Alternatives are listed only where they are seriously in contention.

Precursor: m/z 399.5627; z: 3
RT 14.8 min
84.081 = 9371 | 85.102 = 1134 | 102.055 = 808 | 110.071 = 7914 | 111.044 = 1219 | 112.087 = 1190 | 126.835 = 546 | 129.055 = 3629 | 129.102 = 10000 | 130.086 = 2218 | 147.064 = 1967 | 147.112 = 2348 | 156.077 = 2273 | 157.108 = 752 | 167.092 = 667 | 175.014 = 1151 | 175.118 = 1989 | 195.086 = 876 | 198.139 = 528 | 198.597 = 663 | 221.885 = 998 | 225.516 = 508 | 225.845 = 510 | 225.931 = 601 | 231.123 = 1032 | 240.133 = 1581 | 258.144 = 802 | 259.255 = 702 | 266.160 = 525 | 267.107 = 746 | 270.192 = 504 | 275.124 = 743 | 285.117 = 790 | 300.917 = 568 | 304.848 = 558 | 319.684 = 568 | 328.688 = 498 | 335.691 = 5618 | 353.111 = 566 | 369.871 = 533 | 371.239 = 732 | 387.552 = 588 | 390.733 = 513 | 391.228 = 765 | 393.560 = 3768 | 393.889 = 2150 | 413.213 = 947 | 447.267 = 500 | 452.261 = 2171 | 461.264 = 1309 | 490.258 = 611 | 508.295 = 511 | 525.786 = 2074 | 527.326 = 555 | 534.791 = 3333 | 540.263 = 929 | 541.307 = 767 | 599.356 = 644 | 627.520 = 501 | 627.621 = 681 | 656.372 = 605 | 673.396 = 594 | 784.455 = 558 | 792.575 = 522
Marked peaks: 147.112 is y1 +K, 413.213 is y3 +HE, 534.791 is y9++, 461.264 is b8++, 525.786 is b9++ +E, 129.102 is y1-H2O, 130.086 is y1-NH3, 258.144 is y2-H2O, 198.597 is y3-NH3++, 452.261 is b8-H2O++, 393.560 is p-H2O+++, 393.889 is p-NH3+++, 84.081 is immonium K-NH3, 102.055 is immonium E, 110.071 is immonium H, 112.087 is immonium R-NH3
Proposed sequence: KASRILDHEK
Certainty: 0.90
Other contenders: none close
Modified residues: none
Cleavages seen: 4 of 9
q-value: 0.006
Precursor neutral mass: 1195.666 Da
Order not fixed by the main ion series: A2-D7

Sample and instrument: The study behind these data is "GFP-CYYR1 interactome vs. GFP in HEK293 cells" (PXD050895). This sample is of Homo sapiens origin. Recorded for this sample: strain: HEK293; material: cell lysate; extract: GFP-Trap affinity pull-down. The digesting enzyme was trypsin. How were the spectra acquired? On Q Exactive HF-X, using HCD.